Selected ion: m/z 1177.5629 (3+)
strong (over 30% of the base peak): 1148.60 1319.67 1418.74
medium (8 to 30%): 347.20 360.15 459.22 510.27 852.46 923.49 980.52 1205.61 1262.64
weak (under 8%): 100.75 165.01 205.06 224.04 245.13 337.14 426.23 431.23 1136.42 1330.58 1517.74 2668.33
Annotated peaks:
347.20 → y_3 +TAR
510.27 → y_4 +Y
852.46 → y_8
923.49 → y_9 +A
980.52 → y_10 +G
1148.60 → y_12 +PA
1205.61 → y_13 +G
1262.64 → y_14 +G
1319.67 → y_15 +G
1418.74 → y_16 +V
205.06 → b_2 +M[Oxidation]G
245.13 → internal PF
360.15 → internal PFD
459.22 → internal PFDV
Match: M[Oxidation]GSGTDASEFADKEPFDVLVVGGGPAGASAAIYTAR (90%)
Mods: oxidation on M1 | Formula: C153H236N40O54S | Mass error: -0.1 ppm | Backbone bonds with an ion: 11 of 35 | Species: Bacillus subtilis | Residues whose order the peaks leave open: M1-G2, S3-V20, P25-A26, S29-I32, T34-R36

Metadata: The sample is from Bacillus subtilis subsp. subtilis str. 168. The peptides come from proteins digested with trypsin. The mass spectrometer used for acquisition was Q Exactive.